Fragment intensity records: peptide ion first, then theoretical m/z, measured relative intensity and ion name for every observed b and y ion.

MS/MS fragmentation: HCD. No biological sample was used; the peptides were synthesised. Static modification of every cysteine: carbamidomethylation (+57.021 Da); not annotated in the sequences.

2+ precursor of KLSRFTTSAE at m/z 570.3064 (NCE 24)
148.060; 33% <y1>,
219.098; 22% <y2>,
242.186; 6% <b2>,
306.130; 8% <y3>,
407.177; 6% <y4>,
417.745; 6% <b7^2>,
461.261; 27% <b8^2>,
485.319; 4% <b4>,
496.780; 100% <b9^2>,
508.225; 2% <y5>,
632.388; 2% <b5>,
655.293; 2% <y6>,
733.436; 8% <b6>,
811.394; 2% <y7>,
834.483; 9% <b7>,
898.427; 29% <y8>,
921.515; 11% <b8>,
992.552; 15% <b9>,
1011.511; 29% <y9>

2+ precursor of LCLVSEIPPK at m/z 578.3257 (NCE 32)
147.113; 4% <y1>,
244.166; 12% <y2>,
274.122; 44% <b2>,
341.218; 100% <y3>,
387.206; 13% <b3>,
454.302; 7% <y4>,
486.274; 2% <b4>,
521.784; 3% <y9^2>,
583.345; 2% <y5>,
670.377; 22% <y6>,
702.349; 3% <b6>,
769.445; 25% <y7>,
882.529; 31% <y8>,
1042.560; 6% <y9>

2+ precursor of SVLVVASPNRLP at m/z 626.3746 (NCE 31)
187.108; 47% <b2>,
300.192; 91% <b3>,
342.195; 2% <y6^2>,
385.256; 2% <y3>,
399.260; 39% <b4>,
427.248; 3% <y8^2>,
498.329; 7% <b5>,
569.366; 2% <b6>,
596.352; 33% <y5>,
683.383; 49% <y6>,
754.421; 90% <y7>,
853.489; 100% <y8>,
952.557; 32% <y9>,
1065.641; 9% <y10>

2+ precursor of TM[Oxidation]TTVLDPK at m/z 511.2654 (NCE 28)
147.113; 5% <y1>,
244.166; 100% <y2>,
249.090; 22% <b2>,
350.138; 6% <b3>,
359.193; 4% <y3>,
451.186; 3% <b4>,
460.742; 2% <y8^2>,
472.277; 5% <y4>,
550.254; 4% <b5>,
571.345; 6% <y5>,
663.338; 2% <b6>,
672.393; 12% <y6>,
773.440; 47% <y7>,
778.365; 5% <b7>,
920.476; 2% <y8>

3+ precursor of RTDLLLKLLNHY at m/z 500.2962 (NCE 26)
182.081; 20% <y1>,
319.140; 20% <y2>,
373.183; 40% <b3>,
394.227; 20% <y6^2>,
477.311; 20% <b8^2>,
486.267; 40% <b4>,
546.267; 40% <y4>,
563.853; 20% <y9^2>,
590.874; 20% <b10^2>,
599.351; 80% <b5>,
659.351; 60% <y5>,
712.435; 100% <b6>,
787.446; 40% <y6>

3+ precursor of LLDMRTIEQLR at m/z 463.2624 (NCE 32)
175.119; 7% <y1>,
227.175; 4% <b2>,
288.203; 1% <y2>,
416.262; 5% <y3>,
458.272; 3% <y7^2>,
523.792; 100% <y8^2>,
545.304; 5% <y4>,
581.306; 94% <y9^2>,
629.344; 2% <b5>,
637.848; 51% <y10^2>,
658.388; 3% <y5>,
730.392; 1% <b6>,
759.436; 7% <y6>

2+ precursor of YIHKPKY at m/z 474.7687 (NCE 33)
182.081; 29% <y1>,
310.176; 16% <y2>,
336.695; 99% <y5^2>,
384.232; 20% <b6^2>,
393.237; 21% <y6^2>,
407.229; 100% <y3>,
414.214; 39% <b3>,
535.324; 35% <y4>,
672.383; 70% <y5>,
785.467; 12% <y6>

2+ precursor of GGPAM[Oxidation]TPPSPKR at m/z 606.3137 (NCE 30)
175.119; 11% <y1>,
212.103; 14% <b3>,
283.140; 10% <b4>,
341.206; 3% <y6^2>,
400.267; 10% <y3>,
430.175; 11% <b5>,
465.247; 6% <y8^2>,
531.223; 10% <b6>,
549.292; 39% <y10^2>,
577.803; 4% <y11^2>,
681.404; 100% <y6>,
782.452; 41% <y7>,
812.361; 2% <b9>,
929.487; 18% <y8>,
1000.524; 7% <y9>,
1037.508; 1% <b11>

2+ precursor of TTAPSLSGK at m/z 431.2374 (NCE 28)
147.113; 16% <y1>,
203.103; 23% <b2>,
204.134; 4% <y2>,
291.166; 10% <y3>,
294.671; 23% <y6^2>,
330.190; 6% <y7^2>,
404.250; 5% <y4>,
491.282; 9% <y5>,
588.335; 100% <y6>,
659.372; 79% <y7>,
760.420; 11% <y8>

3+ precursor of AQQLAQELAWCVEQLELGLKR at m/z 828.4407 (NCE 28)
175.119; 35% <y1>,
200.103; 100% <b2>,
303.214; 6% <y2>,
328.162; 84% <b3>,
441.246; 31% <b4>,
473.319; 18% <y4>,
512.283; 20% <b5>,
586.404; 18% <y5>,
640.341; 4% <b6>,
672.869; 8% <y11^2>,
715.446; 14% <y6>,
765.909; 16% <y12^2>,
801.427; 49% <y13^2>,
857.969; 35% <y14^2>,
922.490; 45% <y15^2>,
956.589; 6% <y8>,
986.520; 55% <y16^2>,
1022.038; 90% <y17^2>,
1078.580; 49% <y18^2>,
1085.631; 18% <y9>,
1142.609; 53% <y19^2>,
1184.700; 16% <y10>,
1344.730; 16% <y11>

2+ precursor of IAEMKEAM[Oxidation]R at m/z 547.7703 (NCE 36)
175.119; 23% <y1>,
185.128; 100% <b2>,
314.171; 63% <b3>,
322.154; 2% <y2>,
325.668; 17% <y5^2>,
391.188; 40% <y6^2>,
393.191; 29% <y3>,
445.212; 5% <b4>,
455.710; 17% <y7^2>,
491.228; 81% <y8^2>,
522.234; 62% <y4>,
573.307; 1% <b5>,
650.329; 62% <y5>,
702.349; 2% <b6>,
773.386; 3% <b7>,
781.370; 46% <y6>,
910.412; 32% <y7>,
981.449; 18% <y8>

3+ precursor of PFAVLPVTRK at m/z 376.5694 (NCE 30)
147.113; 3% <y1>,
245.128; 26% <b2>,
300.695; 40% <y5^2>,
303.214; 2% <y2>,
316.166; 88% <b3>,
357.237; 5% <y6^2>,
404.262; 48% <y3>,
415.234; 51% <b4>,
503.330; 45% <y4>,
528.318; 20% <b5>,
600.383; 100% <y5>,
713.467; 8% <y6>,
812.535; 3% <y7>,
883.572; 1% <y8>

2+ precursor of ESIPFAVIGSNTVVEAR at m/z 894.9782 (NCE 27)
175.119; 4% <y1>,
217.082; 9% <b2>,
246.156; 11% <y2>,
330.166; 3% <b3>,
375.199; 12% <y3>,
474.267; 11% <y4>,
523.285; 1% <y10^2>,
573.336; 4% <y5>,
645.324; 4% <b6>,
674.383; 5% <y6>,
730.399; 90% <y14^2>,
744.393; 6% <b7>,
786.941; 6% <y15^2>,
788.426; 8% <y7>,
857.477; 2% <b8>,
875.458; 20% <y8>,
932.480; 100% <y9>,
1045.564; 81% <y10>,
1144.632; 34% <y11>,
1215.669; 22% <y12>,
1362.738; 6% <y13>,
1459.790; 23% <y14>

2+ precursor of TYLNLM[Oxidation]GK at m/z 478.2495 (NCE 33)
147.113; 18% <y1>,
204.134; 14% <y2>,
265.118; 49% <b2>,
351.170; 35% <y3>,
378.202; 3% <b3>,
427.726; 1% <y7^2>,
464.254; 31% <y4>,
578.297; 53% <y5>,
691.381; 100% <y6>,
854.444; 9% <y7>